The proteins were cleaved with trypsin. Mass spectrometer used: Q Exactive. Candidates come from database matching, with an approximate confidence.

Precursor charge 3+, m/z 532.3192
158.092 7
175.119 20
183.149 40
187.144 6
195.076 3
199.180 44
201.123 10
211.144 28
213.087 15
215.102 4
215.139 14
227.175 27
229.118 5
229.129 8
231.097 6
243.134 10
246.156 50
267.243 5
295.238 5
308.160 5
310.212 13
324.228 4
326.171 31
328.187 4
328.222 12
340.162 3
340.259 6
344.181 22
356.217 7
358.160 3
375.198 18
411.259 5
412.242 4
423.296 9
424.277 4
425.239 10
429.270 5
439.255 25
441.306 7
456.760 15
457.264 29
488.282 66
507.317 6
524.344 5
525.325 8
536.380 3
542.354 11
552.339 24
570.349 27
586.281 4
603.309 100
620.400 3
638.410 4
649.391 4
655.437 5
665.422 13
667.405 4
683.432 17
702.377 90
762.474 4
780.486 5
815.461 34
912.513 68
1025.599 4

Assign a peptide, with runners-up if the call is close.
LLETLLPLVDLEAR (99%)

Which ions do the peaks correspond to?
158.09 = y1-NH3, 175.12 = y1, 183.15 = int. LP-CO, 187.14 = int. TL-CO, 199.18 = a2, 201.12 = int. DL-CO, 211.14 = int. LP, 213.09 = int. ET-H2O, 215.10 = int. VD, 215.14 = int. TL, 227.18 = b2, 229.12 = int. DL, 229.13 = y2-NH3, 231.10 = int. ET, 243.13 = int. LE, 246.16 = y2, 310.21 = int. PLV, 324.23 = int. LLP, 326.17 = int. LET-H2O, 328.19 = int. LVD, 328.22 = a3, 344.18 = int. LET, 356.22 = b3, 358.16 = int. DLE, 375.20 = y3, 423.30 = int. LPLV, 425.24 = int. PLVD, 429.27 = a4, 439.26 = b4-H2O, 456.76 = y8^2, 457.26 = b4, 488.28 = y4, 542.35 = a5, 552.34 = b5-H2O, 570.35 = b5, 586.28 = y5-NH3, 603.31 = y5, 655.44 = a6, 665.42 = b6-H2O, 683.43 = b6, 702.38 = y6, 762.47 = b7-H2O, 780.49 = b7, 815.46 = y7, 912.51 = y8, 1025.60 = y9

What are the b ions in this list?
b2, b3, b4, b5, b6 and b7.

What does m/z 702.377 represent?
The signal at m/z 702.377 is annotated y6: the last 6 residues (VDLEAR), charge 1+.